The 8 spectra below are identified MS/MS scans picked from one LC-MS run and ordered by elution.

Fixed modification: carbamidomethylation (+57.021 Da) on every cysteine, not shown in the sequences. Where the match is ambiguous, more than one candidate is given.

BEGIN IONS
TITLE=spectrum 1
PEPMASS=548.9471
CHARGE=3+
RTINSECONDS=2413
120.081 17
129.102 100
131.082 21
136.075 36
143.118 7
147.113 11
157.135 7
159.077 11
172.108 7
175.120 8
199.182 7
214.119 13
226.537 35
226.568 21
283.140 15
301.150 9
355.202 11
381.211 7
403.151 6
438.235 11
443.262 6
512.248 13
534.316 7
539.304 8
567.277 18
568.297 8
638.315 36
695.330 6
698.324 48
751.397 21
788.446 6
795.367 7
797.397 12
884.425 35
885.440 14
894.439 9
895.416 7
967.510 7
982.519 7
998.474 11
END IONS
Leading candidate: YYKDAPGVLAEGYAK (confidence 98%)
Mass error: -0.0 ppm; Intensity explained: 40%; Order not fixed by the main ion series: Y1-G7, Y13-A14
Matched peaks:
- 129.102: y1-H2O
- 136.075: Y immonium
- 147.113: y1
- 381.211: y3
- 438.235: y4
- 567.277: y5
- 638.315: y6
- 751.397: y7
- 795.367: b7
- 894.439: b8
Looks chimeric with: VNSVWSSYR (2+, m/z 549.27): y1 175.120, b2 214.119, b3 301.150, y4 512.248, y5 698.324, y6 797.397, y7 884.425, y8 998.474

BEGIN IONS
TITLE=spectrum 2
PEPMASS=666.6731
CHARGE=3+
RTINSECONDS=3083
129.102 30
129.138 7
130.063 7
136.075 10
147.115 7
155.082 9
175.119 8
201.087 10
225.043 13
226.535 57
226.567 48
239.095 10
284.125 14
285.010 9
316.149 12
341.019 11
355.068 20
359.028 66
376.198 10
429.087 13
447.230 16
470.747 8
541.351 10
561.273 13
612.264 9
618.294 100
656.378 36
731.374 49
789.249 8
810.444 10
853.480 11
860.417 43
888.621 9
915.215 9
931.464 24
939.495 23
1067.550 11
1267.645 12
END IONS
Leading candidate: KIWLDPGEQAEIGNANSR (confidence 99%)
Mass error: +0.4 ppm; Intensity explained: 53%; Order not fixed by the main ion series: K1-L4, P6-G7, N16-S17
Matched peaks:
- 155.082: int PG
- 175.119: y1
- 201.087: int AE
- 284.125: int PGE
- 376.198: y3
- 447.230: y4
- 541.351: b4
- 561.273: y5
- 612.264: int PGEQAE
- 618.294: y6
- 656.378: b5
- 731.374: y7
- 810.444: b7
- 860.417: y8
- 931.464: y9
- 939.495: b8
- 1067.550: b9
- 1267.645: b11

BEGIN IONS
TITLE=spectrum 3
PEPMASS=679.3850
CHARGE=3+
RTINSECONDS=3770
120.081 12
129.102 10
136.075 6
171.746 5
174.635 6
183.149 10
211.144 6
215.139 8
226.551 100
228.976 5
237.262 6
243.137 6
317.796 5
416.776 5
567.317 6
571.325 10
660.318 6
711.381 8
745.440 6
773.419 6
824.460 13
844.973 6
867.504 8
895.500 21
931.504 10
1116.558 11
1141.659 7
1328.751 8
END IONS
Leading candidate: VVRPDGSLAPLGETGELVVK (confidence 90%)
Mass error: +0.9 ppm; Intensity explained: 31%; Order not fixed by the main ion series: V1-D5, G6-S7, P10-L11, G12-E13, T14-K20
Matched peaks:
- 129.102: y1-H2O
- 567.317: b5
- 571.325: y11^2
- 711.381: b7
- 745.440: y7
- 824.460: b8
- 867.504: a9
- 895.500: b9
- 931.504: y9
- 1141.659: y11

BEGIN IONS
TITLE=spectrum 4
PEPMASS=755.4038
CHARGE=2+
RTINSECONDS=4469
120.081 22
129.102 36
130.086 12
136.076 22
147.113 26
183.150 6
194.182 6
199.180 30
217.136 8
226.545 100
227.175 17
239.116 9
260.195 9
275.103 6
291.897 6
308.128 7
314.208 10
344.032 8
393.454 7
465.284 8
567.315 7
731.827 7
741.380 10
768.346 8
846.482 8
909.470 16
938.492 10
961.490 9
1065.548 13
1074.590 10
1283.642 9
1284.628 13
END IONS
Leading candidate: LLSMGVVQDSSVFK (confidence 90%)
Mass error: +1.4 ppm; Intensity explained: 39%; Order not fixed by the main ion series: M4-V6, V7-D9, S10-F13
Matched peaks:
- 120.081: F immonium
- 129.102: y1-H2O
- 130.086: y1-NH3
- 147.113: y1
- 199.180: a2
- 227.175: b2
- 314.208: b3
- 567.315: y5
- 909.470: y8
- 1283.642: y12

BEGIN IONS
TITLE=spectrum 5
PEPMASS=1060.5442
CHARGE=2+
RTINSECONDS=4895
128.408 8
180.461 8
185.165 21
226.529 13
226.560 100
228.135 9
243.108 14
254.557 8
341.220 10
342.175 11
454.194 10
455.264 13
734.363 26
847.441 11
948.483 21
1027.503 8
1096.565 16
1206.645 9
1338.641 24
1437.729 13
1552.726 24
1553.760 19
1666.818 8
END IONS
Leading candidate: LVQNLDVDQFTLSEEELK (confidence 90%)
Mass error: +2.5 ppm; Intensity explained: 49%; Order not fixed by the main ion series: L1-Q3, D8-F10, S13-K18
Matched peaks:
- 185.165: a2
- 228.135: int VQ
- 243.108: int QN
- 341.220: b3
- 342.175: int VQN
- 455.264: b4
- 734.363: y6
- 847.441: y7
- 948.483: y8
- 1338.641: y11
- 1437.729: y12
- 1552.726: y13

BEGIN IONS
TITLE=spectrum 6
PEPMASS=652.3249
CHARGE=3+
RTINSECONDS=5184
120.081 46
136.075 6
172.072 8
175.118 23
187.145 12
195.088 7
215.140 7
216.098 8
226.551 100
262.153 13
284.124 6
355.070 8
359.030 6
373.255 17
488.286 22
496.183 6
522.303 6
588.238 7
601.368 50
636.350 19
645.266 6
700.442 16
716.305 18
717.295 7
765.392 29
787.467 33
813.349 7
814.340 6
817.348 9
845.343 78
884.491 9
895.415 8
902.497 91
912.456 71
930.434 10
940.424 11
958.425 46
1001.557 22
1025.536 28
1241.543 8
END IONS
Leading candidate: GNGGSGTVSNVLFENFISR (confidence 90%)
Mass error: -0.8 ppm; Intensity explained: 30%; Order not fixed by the main ion series: G1-N2, G3-V11, F16-I17
Matched peaks:
- 120.081: F immonium
- 172.072: b2
- 175.118: y1
- 262.153: y2
- 522.303: y4
- 636.350: y5
- 765.392: y6
- 813.349: b10-H2O
- 814.340: b10-NH3
- 912.456: y7
- 930.434: b11
- 1025.536: y8

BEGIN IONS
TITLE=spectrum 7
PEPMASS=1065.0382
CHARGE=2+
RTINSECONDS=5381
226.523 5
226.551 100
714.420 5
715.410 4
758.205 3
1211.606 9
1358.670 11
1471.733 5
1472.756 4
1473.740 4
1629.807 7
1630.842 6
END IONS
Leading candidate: AAASQASALFGNYYPELLSR (confidence 90%)
Mass error: +1.4 ppm; Intensity explained: 22%; Order not fixed by the main ion series: A1-A6, S7-A8, G11-Y14, P15-R20
Matched peaks:
- 714.420: y6
- 1211.606: y10
- 1358.670: y11
- 1471.733: y12
- 1629.807: y14

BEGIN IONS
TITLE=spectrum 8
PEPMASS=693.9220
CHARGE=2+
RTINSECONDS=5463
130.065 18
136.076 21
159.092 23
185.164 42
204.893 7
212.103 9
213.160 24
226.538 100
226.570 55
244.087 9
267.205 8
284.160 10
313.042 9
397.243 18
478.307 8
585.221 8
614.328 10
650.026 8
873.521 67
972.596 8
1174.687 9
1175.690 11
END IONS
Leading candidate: VITTVPNLAAFLK (confidence 90%)
Mass error: +0.9 ppm; Intensity explained: 41%; Order not fixed by the main ion series: V1-I2, P6-A9, A10-K13
Matched peaks:
- 185.164: a2
- 213.160: b2
- 397.243: b4-H2O
- 478.307: y4
- 614.328: int PNLAAF
- 873.521: y8
- 972.596: y9
- 1174.687: y11
- 1175.690: y11 iso1

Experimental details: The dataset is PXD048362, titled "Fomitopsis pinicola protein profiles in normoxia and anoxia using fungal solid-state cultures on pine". Biological source: Fomitopsis pinicola. Proteolysis: trypsin. Data were collected on Orbitrap Exploris 480.